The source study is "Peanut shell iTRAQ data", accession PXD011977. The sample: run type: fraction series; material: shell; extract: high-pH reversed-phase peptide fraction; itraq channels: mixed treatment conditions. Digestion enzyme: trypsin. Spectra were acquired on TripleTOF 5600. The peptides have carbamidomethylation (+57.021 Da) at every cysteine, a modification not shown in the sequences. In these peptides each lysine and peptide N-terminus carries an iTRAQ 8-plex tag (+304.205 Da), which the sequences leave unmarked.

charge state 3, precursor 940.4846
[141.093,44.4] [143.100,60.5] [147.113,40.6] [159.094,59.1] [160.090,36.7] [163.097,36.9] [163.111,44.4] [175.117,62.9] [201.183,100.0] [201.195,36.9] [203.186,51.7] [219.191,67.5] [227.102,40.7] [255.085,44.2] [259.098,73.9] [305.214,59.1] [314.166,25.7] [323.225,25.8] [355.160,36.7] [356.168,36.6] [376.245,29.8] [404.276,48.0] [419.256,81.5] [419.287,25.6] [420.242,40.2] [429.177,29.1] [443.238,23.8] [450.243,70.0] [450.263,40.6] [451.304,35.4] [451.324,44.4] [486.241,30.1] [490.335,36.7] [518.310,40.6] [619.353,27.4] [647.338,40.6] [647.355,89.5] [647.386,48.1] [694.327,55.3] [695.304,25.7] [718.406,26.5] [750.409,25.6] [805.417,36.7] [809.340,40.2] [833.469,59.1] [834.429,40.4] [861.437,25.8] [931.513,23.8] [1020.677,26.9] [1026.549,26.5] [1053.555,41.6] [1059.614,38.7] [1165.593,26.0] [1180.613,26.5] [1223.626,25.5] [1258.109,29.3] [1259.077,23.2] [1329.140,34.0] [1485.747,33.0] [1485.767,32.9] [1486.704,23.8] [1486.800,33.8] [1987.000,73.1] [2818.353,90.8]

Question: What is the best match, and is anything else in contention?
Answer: NVEWPEQFPFKDEDFQR [confident]

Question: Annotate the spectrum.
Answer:
647.355,b3+
419.256,b1+
1987.000,y13+
450.243,y3+
175.117,y1+
159.094,Imm-W
305.214,intact tag
694.327,y5+
809.340,y6+
355.160,int PEQ
490.335,a2+
1485.767,y9+
1223.626,y7-H2O+